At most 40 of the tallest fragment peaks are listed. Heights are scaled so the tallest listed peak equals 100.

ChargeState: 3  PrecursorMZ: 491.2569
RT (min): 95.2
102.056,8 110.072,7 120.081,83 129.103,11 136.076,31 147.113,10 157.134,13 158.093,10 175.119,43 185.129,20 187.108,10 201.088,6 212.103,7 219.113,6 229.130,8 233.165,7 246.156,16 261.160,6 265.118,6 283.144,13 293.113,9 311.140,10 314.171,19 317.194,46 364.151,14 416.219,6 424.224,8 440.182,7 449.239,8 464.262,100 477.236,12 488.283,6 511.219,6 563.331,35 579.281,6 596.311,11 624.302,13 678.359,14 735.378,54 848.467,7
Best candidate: LAEYFIGDVFAAR - almost certain, 99%
Theoretical neutral mass: 1470.7507 Da; Share of listed intensity explained: 92%; Bonds covered: 11 of 12; From protein: Exportin-6 (XPO6, Q96QU8); Protein positions: 567-579; Observed mass: 1470.749 Da; Order not fixed by the main ion series: L1-A2
Interpreted peaks: 102.056 is immonium E; 120.081 is immonium F; 136.076 is immonium Y; 157.134 is a2; 158.093 is y1-NH3; 175.119 is y1; 185.129 is b2; 201.088 is int AE; 219.113 is int FA; 229.130 is y2-NH3; 233.165 is int FI-CO; 246.156 is y2; 261.160 is int FI; 265.118 is int EY-CO; 283.144 is int YF-CO; 293.113 is int EY; 311.140 is int YF; 314.171 is b3; 317.194 is y3; 364.151 is int AEY; 416.219 is y8-NH3(2+); 424.224 is int YFI; 440.182 is int EYF; 449.239 is a4; 464.262 is y4; 477.236 is b4; 511.219 is int AEYF; 563.331 is y5; 596.311 is a5; 624.302 is b5; 678.359 is y6; 735.378 is y7; 848.467 is y8

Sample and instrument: organism=Homo sapiens. Recorded for this sample: material: bladder tissue; method: LC-MS/MS, Q Exactive HF. The digest was prepared with trypsin. Fragmentation by HCD.